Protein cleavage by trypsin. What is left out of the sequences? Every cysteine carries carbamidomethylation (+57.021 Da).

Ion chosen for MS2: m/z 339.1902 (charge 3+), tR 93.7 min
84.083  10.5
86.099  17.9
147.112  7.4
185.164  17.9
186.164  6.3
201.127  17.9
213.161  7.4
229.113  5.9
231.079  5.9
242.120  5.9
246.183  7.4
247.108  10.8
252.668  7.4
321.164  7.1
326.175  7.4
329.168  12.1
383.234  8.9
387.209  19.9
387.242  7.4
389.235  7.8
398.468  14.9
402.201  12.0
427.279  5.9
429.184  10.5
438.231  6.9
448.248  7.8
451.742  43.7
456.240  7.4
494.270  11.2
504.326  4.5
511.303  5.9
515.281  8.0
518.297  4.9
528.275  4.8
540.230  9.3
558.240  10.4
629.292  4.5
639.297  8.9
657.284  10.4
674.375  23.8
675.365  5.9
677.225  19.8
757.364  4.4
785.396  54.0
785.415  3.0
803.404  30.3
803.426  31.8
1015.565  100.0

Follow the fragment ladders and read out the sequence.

The precursor at m/z 339.1902, charge 3+, has a neutral mass of 1014.549 Da.

The y ions, taken from the C-terminus, build up from water plus a proton (19.018):
y1 147.112: +128.094 = K
y2 246.183: +99.071 = V
y3 383.234: +137.051 = H
y4 511.303: +128.069 = Q
y5 674.375: +163.072 = Y
y6 803.404: +129.029 = E
Last y ion to whole peptide (MH+): 212.15 = a mass that would fit L/I + V

Putting the steps together: <212.15>EYQHVK. This is not a full sequence.

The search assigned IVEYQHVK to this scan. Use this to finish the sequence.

212.15 = IV (calculated 212.152)
Total: 1014.550 Da calculated, 1014.549 Da from the precursor.

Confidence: 0.99
Fragment ions: {"147.112": "y1", "246.183": "y2", "383.234": "y3", "511.303": "y4", "674.375": "y5", "803.404": "y6", "402.201": "y6(2+)", "451.742": "y7(2+)", "213.161": "b2", "494.270": "y4-NH3", "329.168": "y5-NH3(2+)", "785.396": "y6-H2O", "185.164": "a2", "1015.565": "precursor", "86.099": "imm L/I"}